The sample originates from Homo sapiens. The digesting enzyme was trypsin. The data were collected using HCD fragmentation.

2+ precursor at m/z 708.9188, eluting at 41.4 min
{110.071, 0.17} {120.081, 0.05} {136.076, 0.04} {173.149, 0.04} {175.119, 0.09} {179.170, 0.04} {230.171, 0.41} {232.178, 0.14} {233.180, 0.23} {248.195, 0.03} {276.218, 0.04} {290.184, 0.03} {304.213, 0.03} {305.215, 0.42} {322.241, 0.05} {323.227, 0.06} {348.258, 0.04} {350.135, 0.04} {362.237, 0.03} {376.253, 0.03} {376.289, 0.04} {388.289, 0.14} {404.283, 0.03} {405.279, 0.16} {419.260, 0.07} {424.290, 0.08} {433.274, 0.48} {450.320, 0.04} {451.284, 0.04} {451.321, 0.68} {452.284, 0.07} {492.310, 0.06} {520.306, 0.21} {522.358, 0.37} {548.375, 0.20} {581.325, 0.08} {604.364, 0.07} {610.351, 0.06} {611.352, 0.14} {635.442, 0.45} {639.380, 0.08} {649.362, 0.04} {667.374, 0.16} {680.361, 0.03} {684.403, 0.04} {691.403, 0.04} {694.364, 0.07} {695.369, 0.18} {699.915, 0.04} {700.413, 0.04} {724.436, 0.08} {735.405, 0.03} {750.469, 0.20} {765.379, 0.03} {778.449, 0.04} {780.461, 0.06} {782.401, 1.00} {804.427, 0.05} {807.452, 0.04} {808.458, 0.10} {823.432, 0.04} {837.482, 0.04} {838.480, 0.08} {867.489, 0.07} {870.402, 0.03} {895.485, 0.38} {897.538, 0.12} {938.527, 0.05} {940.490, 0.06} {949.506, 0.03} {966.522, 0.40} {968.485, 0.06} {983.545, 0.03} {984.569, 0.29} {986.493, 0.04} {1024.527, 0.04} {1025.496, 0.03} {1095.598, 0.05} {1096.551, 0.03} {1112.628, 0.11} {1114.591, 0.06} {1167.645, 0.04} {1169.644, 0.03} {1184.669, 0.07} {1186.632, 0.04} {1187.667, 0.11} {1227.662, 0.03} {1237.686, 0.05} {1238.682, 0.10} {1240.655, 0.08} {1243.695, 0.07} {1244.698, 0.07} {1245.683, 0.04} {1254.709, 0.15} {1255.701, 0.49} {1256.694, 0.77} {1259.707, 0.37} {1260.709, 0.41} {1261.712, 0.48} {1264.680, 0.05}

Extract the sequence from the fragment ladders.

Precursor (2+) at m/z 708.9188: neutral mass 1415.823 Da.

y-ion series, C-terminus onward, starting at 19.018 (water plus a proton):
y1 451.321: +432.303 = K(+304.21)
y2 522.358: +71.037 = A
y3 635.442: +113.084 = L/I
y4 750.469: +115.027 = D
y5 897.538: +147.069 = F
y6 984.569: +87.031 = S
Intact peptide (MH+) less the final y ion: 432.26 = Q with the terminal +304.21

b series, read from the N-terminus, starting from a proton (1.007):
b1 433.274: +432.267 = Q with the terminal +304.21
b2 520.306: +87.032 = S
b3 667.374: +147.068 = F
b4 782.401: +115.027 = D
b5 895.485: +113.084 = L/I
b6 966.522: +71.037 = A
From the final b ion to the whole peptide (MH+ minus water): 432.30 = K(+304.21)

The assignment is [TMTpro]-QSFDLAK[TMTpro], and calculation gives its mass as 1415.827 Da. Telling L from I takes more than these masses.

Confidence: very strong, 99%
Peak annotations: 451.321 [y1] | 522.358 [y2] | 635.442 [y3] | 750.469 [y4] | 897.538 [y5] | 984.569 [y6] | 433.274 [b1] | 520.306 [b2] | 667.374 [b3] | 782.401 [b4] | 895.485 [b5] | 966.522 [b6] | 649.362 [b3-H2O] | 765.379 [b4-NH3] | 405.279 [a1] | 492.310 [a2] | 639.380 [a3] | 867.489 [a5] | 938.527 [a6] | 699.915 [p-H2O++] | 700.413 [p-NH3++] | 350.135 [SFD internal] | 120.081 [F immonium] | 305.215 [whole tag]